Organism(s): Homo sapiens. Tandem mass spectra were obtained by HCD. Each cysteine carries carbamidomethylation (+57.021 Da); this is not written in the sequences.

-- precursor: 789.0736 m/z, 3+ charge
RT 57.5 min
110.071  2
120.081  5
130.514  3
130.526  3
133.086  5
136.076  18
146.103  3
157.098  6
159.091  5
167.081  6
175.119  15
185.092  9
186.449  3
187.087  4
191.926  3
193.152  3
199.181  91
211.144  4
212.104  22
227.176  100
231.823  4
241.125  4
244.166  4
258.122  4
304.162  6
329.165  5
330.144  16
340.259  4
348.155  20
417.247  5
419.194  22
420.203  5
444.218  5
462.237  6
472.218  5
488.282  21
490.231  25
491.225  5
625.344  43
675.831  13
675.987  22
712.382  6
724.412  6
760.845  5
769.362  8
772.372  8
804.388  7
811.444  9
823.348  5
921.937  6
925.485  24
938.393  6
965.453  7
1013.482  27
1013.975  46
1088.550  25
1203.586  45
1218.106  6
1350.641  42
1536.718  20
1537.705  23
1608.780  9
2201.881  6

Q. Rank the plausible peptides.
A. IIIPSYAAWFDYNSVHAIER
Match confidence: 99%

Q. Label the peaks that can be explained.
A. 110.071 imm H; 120.081 imm F; 136.076 imm Y; 157.098 int. PS-CO; 159.091 imm W; 167.081 int. PS-H2O; 175.119 y1; 185.092 int. PS; 199.181 a2; 211.144 int. IP; 227.176 b2; 258.122 int. AW; 304.162 y2; 330.144 int. PSY-H2O; 340.259 b3; 348.155 int. PSY; 417.247 y3; 419.194 int. PSYA; 488.282 y4; 490.231 int. PSYAA; 625.344 y5; 675.831 y11^2; 675.987 y17^3; 724.412 y6; 804.388 y13^2; 811.444 y7; 925.485 y8; 1013.482 y17^2; 1013.975 y17^2+i; 1088.550 y9; 1203.586 y10; 1350.641 y11; 1536.718 y12